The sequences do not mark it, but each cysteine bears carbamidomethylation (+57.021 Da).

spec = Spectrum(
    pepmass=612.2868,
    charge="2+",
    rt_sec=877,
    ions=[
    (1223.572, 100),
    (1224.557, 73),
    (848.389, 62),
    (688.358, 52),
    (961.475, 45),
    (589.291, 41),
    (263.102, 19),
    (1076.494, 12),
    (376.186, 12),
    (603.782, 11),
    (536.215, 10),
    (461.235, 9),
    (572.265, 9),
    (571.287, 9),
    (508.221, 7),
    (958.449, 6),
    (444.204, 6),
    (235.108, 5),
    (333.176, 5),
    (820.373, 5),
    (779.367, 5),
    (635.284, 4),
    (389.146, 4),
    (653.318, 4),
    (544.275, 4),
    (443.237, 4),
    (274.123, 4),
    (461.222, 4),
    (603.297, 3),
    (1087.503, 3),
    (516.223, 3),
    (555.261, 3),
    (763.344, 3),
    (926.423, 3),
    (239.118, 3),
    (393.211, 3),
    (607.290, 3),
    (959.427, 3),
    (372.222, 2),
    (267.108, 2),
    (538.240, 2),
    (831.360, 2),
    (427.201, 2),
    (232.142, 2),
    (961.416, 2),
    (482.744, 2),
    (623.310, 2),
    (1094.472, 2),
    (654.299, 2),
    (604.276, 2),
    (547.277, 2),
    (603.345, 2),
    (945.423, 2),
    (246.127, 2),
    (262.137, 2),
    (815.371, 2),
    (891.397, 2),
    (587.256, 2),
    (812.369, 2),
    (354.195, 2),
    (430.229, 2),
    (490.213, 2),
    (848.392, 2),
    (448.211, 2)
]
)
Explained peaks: y2 262.137; y3 333.176; y4 461.235; y5 589.291; y6 688.358; y7 848.392; y8 961.475; y9 1076.494; b2 263.102; b3 376.186; b4 536.215; b5 635.284; b6 763.344; b7 891.397; y4-NH3 444.204; y5-H2O 571.287; y5-NH3 572.265; y7-NH3 831.360; a2 235.108; a4 508.221; a5 607.290; parent-NH3^2+ 603.782; parent 1223.572; internal LC-CO 246.127; internal LC 274.123; internal DLC 389.146; internal CVQQ 516.223
Peptide: FDLCVQQADK, probability 0.99
Share of listed intensity explained: 62%
Bond coverage: 8 of 9
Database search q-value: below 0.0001
Protein's organism: Akkermansia muciniphila
Observed mass: 1222.559 Da
Order taken from the database: D9-K10

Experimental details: Organism of origin: Akkermansia muciniphila ATCC BAA-835. Digestion protease: trypsin. The measurements were made on timsTOF Pro.